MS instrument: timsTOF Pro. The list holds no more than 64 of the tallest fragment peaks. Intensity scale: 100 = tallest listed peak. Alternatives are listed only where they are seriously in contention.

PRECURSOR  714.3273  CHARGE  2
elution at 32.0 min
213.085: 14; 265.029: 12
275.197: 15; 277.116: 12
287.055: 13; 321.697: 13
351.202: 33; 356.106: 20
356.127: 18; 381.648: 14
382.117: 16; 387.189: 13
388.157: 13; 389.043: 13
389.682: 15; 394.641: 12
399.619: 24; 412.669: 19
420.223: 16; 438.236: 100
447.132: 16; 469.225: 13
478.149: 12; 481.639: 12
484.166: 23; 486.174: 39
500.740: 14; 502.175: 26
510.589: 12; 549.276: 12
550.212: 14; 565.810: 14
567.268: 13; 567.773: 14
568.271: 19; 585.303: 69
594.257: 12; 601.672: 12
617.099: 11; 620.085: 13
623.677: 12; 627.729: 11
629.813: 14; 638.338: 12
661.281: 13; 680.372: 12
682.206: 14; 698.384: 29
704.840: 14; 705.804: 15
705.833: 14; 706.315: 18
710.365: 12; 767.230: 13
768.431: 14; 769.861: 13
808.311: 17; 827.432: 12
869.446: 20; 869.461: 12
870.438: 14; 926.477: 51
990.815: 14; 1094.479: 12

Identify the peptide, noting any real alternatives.
EENEGGNIFSGFK - very high

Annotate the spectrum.
351.202: y3, 356.106: b3-17, 420.223: y4-18, 438.236: y4, 484.166: b4-18, 502.175: b4, 568.271: y5-17, 585.303: y5, 680.372: y6-18, 698.384: y6, 705.804: prec-17^2+, 869.446: y8, 926.477: y9